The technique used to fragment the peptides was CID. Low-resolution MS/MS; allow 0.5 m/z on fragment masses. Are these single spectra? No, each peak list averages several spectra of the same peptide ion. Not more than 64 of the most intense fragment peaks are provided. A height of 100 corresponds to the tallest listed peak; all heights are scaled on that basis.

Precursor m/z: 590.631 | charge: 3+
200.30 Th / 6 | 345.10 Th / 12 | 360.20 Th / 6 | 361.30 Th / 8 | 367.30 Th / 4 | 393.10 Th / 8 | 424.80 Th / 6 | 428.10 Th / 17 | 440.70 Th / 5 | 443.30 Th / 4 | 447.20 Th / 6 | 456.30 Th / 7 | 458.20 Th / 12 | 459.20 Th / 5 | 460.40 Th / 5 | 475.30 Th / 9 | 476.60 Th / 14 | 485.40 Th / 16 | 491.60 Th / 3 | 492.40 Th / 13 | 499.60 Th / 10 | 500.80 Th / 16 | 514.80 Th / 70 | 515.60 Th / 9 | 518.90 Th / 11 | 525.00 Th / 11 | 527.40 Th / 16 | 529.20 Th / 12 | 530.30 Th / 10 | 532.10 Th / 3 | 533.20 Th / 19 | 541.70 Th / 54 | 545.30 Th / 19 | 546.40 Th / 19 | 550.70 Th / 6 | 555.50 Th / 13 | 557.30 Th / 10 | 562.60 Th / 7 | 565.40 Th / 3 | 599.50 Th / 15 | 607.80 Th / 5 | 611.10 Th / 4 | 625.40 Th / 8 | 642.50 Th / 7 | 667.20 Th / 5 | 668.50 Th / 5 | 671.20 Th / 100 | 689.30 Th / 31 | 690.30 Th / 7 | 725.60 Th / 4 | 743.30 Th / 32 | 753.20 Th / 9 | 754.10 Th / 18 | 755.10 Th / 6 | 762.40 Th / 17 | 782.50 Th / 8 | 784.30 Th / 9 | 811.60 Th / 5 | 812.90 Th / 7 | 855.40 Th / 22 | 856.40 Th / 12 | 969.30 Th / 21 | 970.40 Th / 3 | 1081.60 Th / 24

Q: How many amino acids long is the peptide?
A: 15 amino acid residues.

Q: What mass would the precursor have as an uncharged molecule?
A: Applying (m/z − 1.00728) × 3 yields 1768.871 Da.

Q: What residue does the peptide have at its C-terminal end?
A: The residue is lysine (K).

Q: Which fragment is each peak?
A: y3 +MDK (393.10); y5 +DY (671.20); y7 +IA (855.40); y7++ (428.10); y8 +N (969.30); y8++ (485.40); y9++ +L (541.70); y10++ +D (599.50); y13++ +NLV (762.40); b3 +FVN (361.30); b8++ (458.20); b9++ +I (514.80); b11++ +AD (607.80); b12++ +Y (689.30); b4-H2O (456.30); b10-H2O (1081.60); a5 (545.30); y7 isotope (856.40); y8 isotope (970.40)

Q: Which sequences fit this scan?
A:
- FVNLVDLNIADYMDK (secure, 99%)